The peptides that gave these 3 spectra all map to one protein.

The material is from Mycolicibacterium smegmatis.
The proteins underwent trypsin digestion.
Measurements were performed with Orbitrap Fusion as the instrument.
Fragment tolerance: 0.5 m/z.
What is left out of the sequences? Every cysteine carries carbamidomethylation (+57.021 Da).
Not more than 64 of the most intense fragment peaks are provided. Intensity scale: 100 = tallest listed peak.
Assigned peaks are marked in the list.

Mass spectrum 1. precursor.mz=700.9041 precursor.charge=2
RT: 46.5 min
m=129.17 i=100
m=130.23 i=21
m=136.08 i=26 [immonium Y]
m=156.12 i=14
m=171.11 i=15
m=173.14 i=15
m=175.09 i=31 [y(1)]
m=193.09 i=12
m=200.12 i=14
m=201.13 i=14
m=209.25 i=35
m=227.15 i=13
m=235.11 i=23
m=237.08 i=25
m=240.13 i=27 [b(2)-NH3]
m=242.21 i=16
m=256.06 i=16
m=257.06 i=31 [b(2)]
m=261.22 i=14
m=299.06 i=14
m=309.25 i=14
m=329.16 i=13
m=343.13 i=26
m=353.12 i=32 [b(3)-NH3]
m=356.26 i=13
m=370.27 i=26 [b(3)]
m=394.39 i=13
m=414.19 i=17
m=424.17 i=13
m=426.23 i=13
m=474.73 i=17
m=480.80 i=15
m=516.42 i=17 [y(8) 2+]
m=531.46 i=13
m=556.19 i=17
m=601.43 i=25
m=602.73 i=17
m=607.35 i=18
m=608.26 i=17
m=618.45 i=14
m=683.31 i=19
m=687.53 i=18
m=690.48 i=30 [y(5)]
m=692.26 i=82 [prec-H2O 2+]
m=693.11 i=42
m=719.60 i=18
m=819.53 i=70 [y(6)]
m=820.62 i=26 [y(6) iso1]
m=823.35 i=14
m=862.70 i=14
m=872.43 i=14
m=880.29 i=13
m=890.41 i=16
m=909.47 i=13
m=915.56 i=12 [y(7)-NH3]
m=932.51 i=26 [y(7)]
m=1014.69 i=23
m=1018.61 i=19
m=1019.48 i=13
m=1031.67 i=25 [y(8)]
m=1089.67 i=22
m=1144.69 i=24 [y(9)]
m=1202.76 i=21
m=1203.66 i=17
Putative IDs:
* QQLVIEVYRPR (high)

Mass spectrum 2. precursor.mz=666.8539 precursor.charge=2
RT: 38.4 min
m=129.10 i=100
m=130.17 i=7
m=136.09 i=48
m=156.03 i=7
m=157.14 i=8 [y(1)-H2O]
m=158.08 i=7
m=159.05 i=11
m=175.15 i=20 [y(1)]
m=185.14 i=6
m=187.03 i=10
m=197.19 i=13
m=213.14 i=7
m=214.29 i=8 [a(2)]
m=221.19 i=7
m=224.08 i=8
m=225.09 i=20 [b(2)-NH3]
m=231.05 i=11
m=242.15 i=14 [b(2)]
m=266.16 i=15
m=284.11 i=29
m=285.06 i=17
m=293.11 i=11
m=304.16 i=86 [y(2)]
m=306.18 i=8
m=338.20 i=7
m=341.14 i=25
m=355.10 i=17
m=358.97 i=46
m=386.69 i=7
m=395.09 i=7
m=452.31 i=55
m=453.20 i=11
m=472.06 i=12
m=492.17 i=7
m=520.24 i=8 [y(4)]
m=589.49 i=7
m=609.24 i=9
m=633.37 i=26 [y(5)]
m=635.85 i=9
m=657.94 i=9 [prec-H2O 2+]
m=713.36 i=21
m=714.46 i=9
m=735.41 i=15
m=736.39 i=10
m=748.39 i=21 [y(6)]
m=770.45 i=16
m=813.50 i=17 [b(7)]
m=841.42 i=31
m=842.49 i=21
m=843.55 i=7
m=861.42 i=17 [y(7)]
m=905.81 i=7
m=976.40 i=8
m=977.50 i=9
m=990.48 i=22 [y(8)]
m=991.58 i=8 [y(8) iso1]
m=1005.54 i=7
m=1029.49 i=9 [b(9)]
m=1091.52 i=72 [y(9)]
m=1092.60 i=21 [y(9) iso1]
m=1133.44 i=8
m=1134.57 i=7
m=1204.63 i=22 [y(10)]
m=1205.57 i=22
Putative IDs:
* KLTEIDLTDER (high)

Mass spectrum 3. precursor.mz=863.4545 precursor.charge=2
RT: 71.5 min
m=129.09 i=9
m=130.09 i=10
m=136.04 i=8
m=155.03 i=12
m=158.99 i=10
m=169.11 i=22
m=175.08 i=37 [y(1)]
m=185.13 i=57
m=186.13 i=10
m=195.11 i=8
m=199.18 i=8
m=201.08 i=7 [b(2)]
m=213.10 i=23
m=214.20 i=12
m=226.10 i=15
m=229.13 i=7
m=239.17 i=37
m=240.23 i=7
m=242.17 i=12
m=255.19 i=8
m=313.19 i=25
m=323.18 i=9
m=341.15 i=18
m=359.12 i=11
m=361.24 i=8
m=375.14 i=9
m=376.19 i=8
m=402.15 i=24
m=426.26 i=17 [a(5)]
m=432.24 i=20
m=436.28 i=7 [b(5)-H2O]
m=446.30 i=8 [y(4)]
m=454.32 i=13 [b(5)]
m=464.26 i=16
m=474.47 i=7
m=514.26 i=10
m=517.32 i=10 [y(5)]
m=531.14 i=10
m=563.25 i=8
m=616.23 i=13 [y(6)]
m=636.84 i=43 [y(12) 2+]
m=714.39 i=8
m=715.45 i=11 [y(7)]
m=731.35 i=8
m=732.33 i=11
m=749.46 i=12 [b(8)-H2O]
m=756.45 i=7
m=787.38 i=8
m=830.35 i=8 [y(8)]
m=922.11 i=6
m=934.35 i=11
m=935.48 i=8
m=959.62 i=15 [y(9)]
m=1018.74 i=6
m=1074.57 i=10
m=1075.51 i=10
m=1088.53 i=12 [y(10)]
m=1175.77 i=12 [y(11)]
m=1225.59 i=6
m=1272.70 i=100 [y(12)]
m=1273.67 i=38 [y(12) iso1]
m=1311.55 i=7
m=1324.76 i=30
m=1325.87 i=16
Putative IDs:
* LSGPVPSEEDVVAVATR (high)

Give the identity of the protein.
Uncharacterized protein (MSMEG_4195, A0QZY6).

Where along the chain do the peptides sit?
QQLVIEVYRPR (44-54), LSGPVPSEEDVVAVATR (55-71), KLTEIDLTDER (72-82).

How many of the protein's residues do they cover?
Residue count: 39 covered of 101 total (39%).